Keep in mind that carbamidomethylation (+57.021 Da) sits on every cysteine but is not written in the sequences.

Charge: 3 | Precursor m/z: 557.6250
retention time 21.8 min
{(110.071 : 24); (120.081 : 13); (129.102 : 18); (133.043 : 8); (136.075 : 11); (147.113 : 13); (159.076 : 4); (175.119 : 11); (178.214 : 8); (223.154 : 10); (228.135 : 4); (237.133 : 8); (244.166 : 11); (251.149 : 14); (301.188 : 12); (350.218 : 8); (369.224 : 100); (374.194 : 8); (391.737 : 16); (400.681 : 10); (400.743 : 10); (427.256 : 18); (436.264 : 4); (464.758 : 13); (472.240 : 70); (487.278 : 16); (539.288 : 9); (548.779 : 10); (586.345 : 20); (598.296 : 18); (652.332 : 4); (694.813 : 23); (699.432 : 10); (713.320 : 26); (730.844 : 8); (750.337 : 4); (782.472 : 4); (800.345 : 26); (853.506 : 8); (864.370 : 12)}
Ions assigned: y1 +R = 175.119; y3 +PP = 369.224; y6 +GGD = 598.296; y7 +D = 713.320; y8 +S = 800.345; y8^2 = 400.681; b2 +VH = 237.133; b3 +H = 374.194; b4 +L = 487.278; b5 +V = 586.345; b6 +L = 699.432; b6^2 = 350.218; b7^2 +T = 400.743; b8^2 +A = 436.264; b7-H2O = 782.472; b7-H2O^2 = 391.737; b8-H2O = 853.506; b8-H2O^2 = 427.256; internal-AS = 159.076; internal-HL-CO = 223.154; internal-HL = 251.149; H immonium = 110.071
Peptide: VHHLVLTASDGGDPPR
Reliability: 0.99
Formula: C72H115N23O23; Calculated mass: 1669.8536 Da; Precursor error: -0.3 ppm; Matched intensity: 60%; Bonds covered: 11 of 15; Residues the ladder does not order: V1-H2, G11-D13

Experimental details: The sample: run type: standard; material: synthetic tryptic peptide pool. Data were collected with HCD fragmentation on Orbitrap Fusion ETD. Origin: chemical peptide synthesis.